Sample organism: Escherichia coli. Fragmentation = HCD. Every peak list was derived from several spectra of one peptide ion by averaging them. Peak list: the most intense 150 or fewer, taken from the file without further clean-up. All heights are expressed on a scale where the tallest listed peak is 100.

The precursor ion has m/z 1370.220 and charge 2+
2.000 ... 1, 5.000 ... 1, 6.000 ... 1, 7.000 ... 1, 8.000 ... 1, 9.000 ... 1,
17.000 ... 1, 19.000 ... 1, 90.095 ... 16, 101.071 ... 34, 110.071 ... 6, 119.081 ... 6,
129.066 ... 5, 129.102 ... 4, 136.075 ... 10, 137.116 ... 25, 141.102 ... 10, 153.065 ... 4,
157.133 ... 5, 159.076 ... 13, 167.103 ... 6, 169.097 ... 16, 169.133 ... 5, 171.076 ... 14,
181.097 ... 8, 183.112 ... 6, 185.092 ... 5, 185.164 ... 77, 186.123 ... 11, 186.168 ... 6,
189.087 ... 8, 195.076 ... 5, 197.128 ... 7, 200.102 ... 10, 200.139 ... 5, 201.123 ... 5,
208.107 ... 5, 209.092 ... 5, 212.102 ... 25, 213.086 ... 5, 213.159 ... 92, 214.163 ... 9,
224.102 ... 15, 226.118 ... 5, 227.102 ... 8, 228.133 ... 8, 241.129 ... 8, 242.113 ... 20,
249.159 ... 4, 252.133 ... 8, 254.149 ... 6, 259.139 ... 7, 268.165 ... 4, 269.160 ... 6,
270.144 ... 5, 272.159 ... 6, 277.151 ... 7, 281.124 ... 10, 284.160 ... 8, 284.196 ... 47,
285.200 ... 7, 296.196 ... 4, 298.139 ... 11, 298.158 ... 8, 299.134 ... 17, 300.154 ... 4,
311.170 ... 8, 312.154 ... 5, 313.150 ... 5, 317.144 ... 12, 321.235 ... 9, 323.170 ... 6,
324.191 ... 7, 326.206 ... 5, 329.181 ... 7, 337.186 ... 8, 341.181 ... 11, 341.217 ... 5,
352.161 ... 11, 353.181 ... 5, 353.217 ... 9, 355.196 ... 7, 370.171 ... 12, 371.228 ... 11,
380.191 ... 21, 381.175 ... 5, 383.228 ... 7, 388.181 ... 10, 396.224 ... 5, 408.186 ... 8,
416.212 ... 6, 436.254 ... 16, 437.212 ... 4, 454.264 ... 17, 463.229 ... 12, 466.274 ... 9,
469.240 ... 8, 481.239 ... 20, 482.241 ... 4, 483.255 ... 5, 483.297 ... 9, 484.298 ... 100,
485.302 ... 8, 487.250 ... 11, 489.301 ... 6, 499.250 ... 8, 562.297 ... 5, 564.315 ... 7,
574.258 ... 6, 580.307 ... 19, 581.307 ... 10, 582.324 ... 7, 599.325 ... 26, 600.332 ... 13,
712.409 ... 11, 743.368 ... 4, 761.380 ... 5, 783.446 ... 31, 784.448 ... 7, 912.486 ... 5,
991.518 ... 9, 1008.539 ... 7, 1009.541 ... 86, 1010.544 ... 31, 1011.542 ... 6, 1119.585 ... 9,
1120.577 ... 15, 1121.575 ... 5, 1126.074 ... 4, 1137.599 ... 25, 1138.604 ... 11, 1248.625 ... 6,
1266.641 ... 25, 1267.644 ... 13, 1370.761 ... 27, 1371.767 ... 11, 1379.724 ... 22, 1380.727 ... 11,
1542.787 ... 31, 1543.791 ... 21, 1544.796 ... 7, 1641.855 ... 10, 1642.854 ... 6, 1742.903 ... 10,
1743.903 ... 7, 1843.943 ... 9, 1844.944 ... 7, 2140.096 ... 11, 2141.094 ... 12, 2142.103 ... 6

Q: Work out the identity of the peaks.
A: y3 484.298, b2 213.159, y8 1009.541, a2 185.164, b3 284.196, immonium Q 101.071, y8 isotope 1010.544, y12 1542.787, y6 783.446, y4 599.325, y10 1266.641, y9 1137.599, y11 1379.724, y12 isotope 1543.791, int. STQ-H2O 299.134, b5-H2O 454.264, int. PA 169.097, y9-NH3 1120.577, int. ST-H2O 171.076, int. AS 159.076, y10 isotope 1267.644, y4 isotope 600.332, int. STQ 317.144, y18 isotope 2141.094, b4 371.228, y5 712.409, y18 2140.096, y11 isotope 1380.727, y9 isotope 1138.604, int. PEA 298.139, y4-H2O 581.307, int. ASTQ 388.181, immonium Y 136.075, y14 1742.903, y13 1641.855, int. PA-CO 141.102, int. AQ 200.102, b4-H2O 353.217, b2 isotope 214.163, y15 1843.943, y2 321.235, y9-H2O 1119.585, int. ST 189.087, y3 isotope 485.302, int. PAQTT 499.250, int. PE 227.102, y6 isotope 784.448, y14 isotope 1743.903, int. YL 277.151, y15 isotope 1844.944, y12 2nd isotope 1544.796, b3 isotope 285.200, b6-H2O 582.324, int. IAS-H2O 254.149, y18 2nd isotope 2142.103, a2 isotope 186.168, y10-H2O 1248.625, int. TV-H2O 183.112, y8 2nd isotope 1011.542, y13 isotope 1642.854, int. IAS 272.159, int. QP 226.118, y7 912.486, int. PE-H2O 209.092, int. TV 201.123, y9-NH3 isotope 1121.575, int. AID 300.154, y19-NH3++ 1126.074, int. YL-CO 249.159

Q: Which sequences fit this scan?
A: VIASTQPAQTTVYLEQPEAIDYK(+8.01)R(+10.01), confident

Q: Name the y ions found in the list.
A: y2, y3, y4, y5, y6, y7, y8, y9, y10, y11, y12, y13, y14, y15 and y18.

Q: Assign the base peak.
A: Ion: y3. m/z: 484.298. Corresponds to the last 3 residues (YKR), charge 1+.